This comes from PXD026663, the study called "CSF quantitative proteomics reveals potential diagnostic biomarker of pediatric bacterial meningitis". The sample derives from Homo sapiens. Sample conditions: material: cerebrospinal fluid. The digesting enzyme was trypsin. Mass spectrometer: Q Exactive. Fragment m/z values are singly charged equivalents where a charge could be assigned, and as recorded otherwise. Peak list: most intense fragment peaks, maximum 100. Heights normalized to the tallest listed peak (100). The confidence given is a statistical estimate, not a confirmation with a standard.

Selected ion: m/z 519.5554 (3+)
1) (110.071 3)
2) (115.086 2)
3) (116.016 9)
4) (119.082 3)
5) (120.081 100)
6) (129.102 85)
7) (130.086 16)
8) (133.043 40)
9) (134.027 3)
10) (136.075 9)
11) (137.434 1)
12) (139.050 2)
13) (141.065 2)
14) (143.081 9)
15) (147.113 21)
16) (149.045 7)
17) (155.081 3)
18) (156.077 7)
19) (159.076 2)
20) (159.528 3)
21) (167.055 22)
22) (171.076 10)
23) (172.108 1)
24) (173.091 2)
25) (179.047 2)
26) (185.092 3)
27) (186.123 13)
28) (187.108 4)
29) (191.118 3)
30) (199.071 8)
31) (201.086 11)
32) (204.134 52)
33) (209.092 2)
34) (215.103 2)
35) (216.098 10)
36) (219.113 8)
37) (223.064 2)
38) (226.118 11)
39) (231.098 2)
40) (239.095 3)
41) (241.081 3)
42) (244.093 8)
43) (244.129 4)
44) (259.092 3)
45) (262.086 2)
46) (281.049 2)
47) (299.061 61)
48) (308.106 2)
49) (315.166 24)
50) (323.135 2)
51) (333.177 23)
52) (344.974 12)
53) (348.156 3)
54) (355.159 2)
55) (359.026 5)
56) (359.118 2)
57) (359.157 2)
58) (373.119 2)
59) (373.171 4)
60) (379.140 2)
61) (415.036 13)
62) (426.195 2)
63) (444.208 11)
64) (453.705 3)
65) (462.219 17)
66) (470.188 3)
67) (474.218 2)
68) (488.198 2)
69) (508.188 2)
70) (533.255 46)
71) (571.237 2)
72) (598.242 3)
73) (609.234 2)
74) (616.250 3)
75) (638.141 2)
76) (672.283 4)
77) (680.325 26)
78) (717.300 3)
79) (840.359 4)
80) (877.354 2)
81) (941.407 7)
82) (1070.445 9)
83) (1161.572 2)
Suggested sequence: (+57.02)-ADDKETC(+57.02)FAEEGK - 70%; else something unlisted - 30%
Measured neutral mass: 1555.644 Da
Peak labels:
ion	m/z
y_1	147.113
y_2	204.134
y_3	333.177
y_4	462.219
y_5	533.255
y_6	680.325
y_7	840.359
y_8	941.407
y_9	1070.445
b_2	244.093
b_3	359.118
b_6	717.300
b_6²⁺	359.157
y_1-H2O	129.102
y_1-NH3	130.086
y_2-H2O	186.123
y_2-NH3	187.108
y_3-H2O	315.166
y_4-H2O	444.208
b_4-NH3	470.188
b_5-H2O	598.242
a_2	216.098
internal AE-CO	173.091
internal FA-CO	191.118
internal AE	201.086
internal FA	219.113
internal ET	231.098
internal EE-H2O	241.081
internal DK	244.129
internal EE	259.092
internal TC(+57.02)	262.086
internal C(+57.02)F	308.106
internal FAE	348.156
internal DKE-H2O	355.159
internal DKE	373.171
internal C(+57.02)FA	379.140
internal DKET	474.218
internal DDKE	488.198
internal C(+57.02)FAE	508.188
imm(F)	120.081
imm(C(cam))	133.043